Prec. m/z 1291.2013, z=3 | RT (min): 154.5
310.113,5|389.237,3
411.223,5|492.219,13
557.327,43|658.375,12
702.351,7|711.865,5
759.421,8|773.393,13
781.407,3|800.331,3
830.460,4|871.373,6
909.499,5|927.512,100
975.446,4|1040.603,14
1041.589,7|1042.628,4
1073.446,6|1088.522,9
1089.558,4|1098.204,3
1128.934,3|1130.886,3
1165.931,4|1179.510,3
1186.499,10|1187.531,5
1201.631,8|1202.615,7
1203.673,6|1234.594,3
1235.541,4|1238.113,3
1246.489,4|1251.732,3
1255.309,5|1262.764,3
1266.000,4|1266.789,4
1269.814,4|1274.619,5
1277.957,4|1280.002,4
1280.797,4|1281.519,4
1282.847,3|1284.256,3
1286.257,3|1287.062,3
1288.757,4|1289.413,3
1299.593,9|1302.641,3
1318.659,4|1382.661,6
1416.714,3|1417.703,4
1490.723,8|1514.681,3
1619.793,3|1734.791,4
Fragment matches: 389.24 y(3); 557.33 y(5); 658.38 y(6); 759.42 y(7); 830.46 y(8); 927.51 y(9); 1040.60 y(10); 1203.67 y(11); 1490.72 y(14); 1619.79 y(15); 1734.79 y(16); 1128.93 y(20) 2+; 310.11 b(3); 800.33 b(7); 871.37 b(8); 1186.50 b(11); 1299.59 b(12); 1514.68 b(14); 909.50 y(9)-H2O; 492.22 b(5)-H3PO4; 702.35 b(7)-H3PO4; 773.39 b(8)-H3PO4; 975.45 b(10)-H3PO4; 1088.52 b(11)-H3PO4; 1201.63 b(12)-H3PO4; 1416.71 b(14)-H3PO4; 411.22 int. PALE
Top hit: GHDLS[Phospho]PLASDILTNTS[Phospho]GS[Phospho]MDEGDDYLPATTPALEK (0.65); or GHDLS[Phospho]PLASDILTNT[Phospho]S[Phospho]GSMDEGDDYLPATTPALEK (0.15); or GHDLS[Phospho]PLASDILTNT[Phospho]SGS[Phospho]MDEGDDYLPATTPALEK (0.15)
These differ only in where the modification sits.

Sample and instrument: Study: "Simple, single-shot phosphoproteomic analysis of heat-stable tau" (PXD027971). The study covers Macaca mulatta and Rattus norvegicus. Sample details: material: dorsolateral prefrontal cortex; time: 25.3 years of age; age group: aged; extract: heat-stable fraction, TiO2 phosphopeptide enrichment. The peptides result from digestion with trypsin. The instrument in this experiment was Q Exactive.